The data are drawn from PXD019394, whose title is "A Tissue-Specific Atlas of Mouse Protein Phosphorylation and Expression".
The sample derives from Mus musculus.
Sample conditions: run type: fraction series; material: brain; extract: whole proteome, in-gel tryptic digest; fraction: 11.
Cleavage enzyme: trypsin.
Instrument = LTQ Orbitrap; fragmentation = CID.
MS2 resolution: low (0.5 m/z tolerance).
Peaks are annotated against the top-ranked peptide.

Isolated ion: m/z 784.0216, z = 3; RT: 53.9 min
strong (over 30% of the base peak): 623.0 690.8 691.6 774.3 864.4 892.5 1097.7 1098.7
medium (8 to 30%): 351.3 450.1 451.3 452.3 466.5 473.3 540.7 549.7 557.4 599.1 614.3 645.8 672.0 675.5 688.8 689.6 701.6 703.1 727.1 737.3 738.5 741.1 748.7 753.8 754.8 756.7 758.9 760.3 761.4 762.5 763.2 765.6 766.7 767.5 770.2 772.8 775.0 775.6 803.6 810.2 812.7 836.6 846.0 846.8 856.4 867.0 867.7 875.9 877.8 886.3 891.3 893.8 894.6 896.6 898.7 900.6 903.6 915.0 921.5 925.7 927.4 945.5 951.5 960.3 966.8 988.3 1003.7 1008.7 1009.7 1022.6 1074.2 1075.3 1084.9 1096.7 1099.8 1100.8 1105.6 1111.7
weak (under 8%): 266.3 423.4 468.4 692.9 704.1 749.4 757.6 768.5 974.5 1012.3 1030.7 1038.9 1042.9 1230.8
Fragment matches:
| m/z | ion |
|---|---|
| 623.0 | y13^2 |
| 774.3 | y16^2 or b15^2 |
| 856.4 | b8-H2O |
| 915.0 | y19^2 |
| 945.5 | b9 |
| 1105.6 | b10 |
What it could be:
#1 FLC(cam)TPLAAAC(cam)PSGAEQ(deam)GDAAGER [0.60]
Neutral mass: 2349.043 Da